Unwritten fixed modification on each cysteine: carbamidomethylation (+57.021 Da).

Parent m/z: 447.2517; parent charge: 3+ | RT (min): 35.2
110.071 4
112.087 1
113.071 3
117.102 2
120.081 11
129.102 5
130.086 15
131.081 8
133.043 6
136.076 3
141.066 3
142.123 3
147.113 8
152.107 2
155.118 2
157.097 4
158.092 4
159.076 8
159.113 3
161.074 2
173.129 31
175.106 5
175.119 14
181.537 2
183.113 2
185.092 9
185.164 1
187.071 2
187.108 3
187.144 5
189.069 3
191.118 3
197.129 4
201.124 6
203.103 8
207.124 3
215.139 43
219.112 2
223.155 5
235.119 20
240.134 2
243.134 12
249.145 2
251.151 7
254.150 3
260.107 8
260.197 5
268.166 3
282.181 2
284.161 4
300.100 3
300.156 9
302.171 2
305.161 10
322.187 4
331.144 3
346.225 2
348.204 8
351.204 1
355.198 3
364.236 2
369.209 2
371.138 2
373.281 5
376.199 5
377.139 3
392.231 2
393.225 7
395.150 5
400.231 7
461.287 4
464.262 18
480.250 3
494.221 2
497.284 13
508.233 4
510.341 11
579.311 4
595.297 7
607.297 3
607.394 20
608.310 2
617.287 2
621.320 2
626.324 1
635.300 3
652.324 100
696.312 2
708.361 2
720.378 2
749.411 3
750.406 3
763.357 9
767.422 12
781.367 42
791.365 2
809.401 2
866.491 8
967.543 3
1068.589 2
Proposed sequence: ASITTVCPHIIK
Match confidence: confident
Could also be: -
Modifications: only the fixed ones
Elemental formula: C59H102N16O17S
Calculated monoisotopic mass: 1338.7330 Da
Cleavages seen: 10 of 11
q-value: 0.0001
Protein: E3 ubiquitin-protein ligase DTX3L (Dtx3l, Q3UIR3)
Taxon: Mus musculus
Assignments: 110.071: imm. H, 129.102: y1-H2O, 130.086: y1-NH3, 131.081: a2, 133.043: imm. C(cam), 141.066: b2-H2O, 147.113: y1, 159.076: b2, 187.144: y3++, 254.150: b3-H2O, 260.197: y2, 355.198: b4-H2O, 373.281: y3, 510.341: y4, 607.394: y5, 767.422: y6, 866.491: y7, 967.543: y8, 1068.589: y9

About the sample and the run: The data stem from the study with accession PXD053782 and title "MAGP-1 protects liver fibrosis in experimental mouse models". Sampled organism(s): Mus musculus. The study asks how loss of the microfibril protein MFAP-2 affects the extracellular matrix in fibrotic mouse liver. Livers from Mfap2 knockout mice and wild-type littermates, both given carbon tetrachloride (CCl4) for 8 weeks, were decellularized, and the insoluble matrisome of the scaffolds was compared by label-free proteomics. Enzyme: trypsin. The instrument was LTQ Orbitrap Elite, and the fragmentation method was HCD.